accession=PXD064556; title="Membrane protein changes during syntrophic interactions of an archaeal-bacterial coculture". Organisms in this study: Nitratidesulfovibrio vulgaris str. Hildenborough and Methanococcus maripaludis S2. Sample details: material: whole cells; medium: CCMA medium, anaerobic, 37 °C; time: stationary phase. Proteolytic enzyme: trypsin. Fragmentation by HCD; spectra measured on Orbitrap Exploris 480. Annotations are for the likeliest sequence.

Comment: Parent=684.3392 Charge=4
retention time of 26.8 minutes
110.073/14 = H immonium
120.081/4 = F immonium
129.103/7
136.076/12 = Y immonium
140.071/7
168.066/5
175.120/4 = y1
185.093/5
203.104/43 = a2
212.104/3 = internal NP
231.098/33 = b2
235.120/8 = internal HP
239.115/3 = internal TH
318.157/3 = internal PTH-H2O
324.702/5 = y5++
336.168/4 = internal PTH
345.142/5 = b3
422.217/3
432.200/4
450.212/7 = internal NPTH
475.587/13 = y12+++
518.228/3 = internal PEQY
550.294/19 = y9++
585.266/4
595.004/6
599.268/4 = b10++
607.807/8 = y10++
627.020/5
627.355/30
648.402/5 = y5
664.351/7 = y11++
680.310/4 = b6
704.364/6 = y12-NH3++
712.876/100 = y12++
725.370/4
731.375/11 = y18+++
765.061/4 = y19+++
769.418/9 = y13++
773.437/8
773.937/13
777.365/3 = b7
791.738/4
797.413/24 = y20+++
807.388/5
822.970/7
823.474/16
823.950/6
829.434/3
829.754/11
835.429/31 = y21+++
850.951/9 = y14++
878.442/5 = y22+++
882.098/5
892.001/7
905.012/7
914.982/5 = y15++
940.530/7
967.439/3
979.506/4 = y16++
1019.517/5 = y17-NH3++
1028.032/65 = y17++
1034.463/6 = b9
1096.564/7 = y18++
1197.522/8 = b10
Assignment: TENPTHPEQYLPIDQHADRIFGR
Chance of being right: 99%
Modifications: none; Intensity explained: 74%; Backbone bonds with an ion: 16 of 22; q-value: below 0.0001; From protein: DNA-binding protein, putative (DVU_0682, Q72E96); Residues: 232-254; Organism: Nitratidesulfovibrio vulgaris; Order not fixed by the main ion series: Q15-D18, R19-G22